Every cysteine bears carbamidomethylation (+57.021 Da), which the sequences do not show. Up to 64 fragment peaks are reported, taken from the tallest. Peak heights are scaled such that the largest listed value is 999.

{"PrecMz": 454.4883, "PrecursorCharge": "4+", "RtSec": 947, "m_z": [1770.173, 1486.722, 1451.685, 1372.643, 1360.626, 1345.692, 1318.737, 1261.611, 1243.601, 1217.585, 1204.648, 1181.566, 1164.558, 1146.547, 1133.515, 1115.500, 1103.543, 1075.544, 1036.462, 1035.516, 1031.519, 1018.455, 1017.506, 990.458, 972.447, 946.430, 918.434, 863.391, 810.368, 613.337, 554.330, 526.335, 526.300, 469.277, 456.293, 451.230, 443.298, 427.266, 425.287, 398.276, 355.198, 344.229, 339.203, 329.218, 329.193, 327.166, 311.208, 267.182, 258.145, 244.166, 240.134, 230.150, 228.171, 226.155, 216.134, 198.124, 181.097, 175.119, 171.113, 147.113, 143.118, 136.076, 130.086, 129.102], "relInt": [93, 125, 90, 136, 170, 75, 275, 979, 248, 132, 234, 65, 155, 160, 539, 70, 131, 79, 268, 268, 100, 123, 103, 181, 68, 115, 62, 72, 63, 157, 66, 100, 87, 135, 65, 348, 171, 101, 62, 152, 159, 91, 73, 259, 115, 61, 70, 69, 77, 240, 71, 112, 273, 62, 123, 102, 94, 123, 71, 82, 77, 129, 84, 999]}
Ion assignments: 147.113 (y1 +K), 244.166 (y2 +P), 469.277 (y4 +PQ), 526.300 (y5 +G), 613.337 (y6 +S), 1164.558 (y11), 1261.611 (y12 +P), 1486.722 (y14 +PQ), 228.171 (b2 +VK), 329.218 (b3 +T), 554.330 (b5 +PQ), 990.458 (b9), 1103.543 (b10 +I), 129.102 (y1-H2O), 130.086 (y1-NH3), 226.155 (y2-H2O), 355.198 (y3-NH3), 1146.547 (y11-H2O), 1243.601 (y12-H2O), 1372.643 (y13-NH3), 311.208 (b3-H2O), 972.447 (b9-H2O), 526.335 (a5), 1075.544 (a10), 327.166 (TPQ internal)
Plausible peptides:
1. VKTPQPETAIVSGPQPK plus a calcium ion in place of two protons (+37.947 Da), site not determined, probability 0.90
Source protein: 40S ribosomal protein S11 (PF3D7_0516200, A0A5K1K925)
Position in protein: 6-22

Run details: Source species: Plasmodium falciparum 3D7. Sample details: strain: 3D7; genotype: PfMed31 HA-tagged; treatment: bait: PfMed31-HA. Digestion of the proteins employed trypsin. Mass spectrometer: Q Exactive.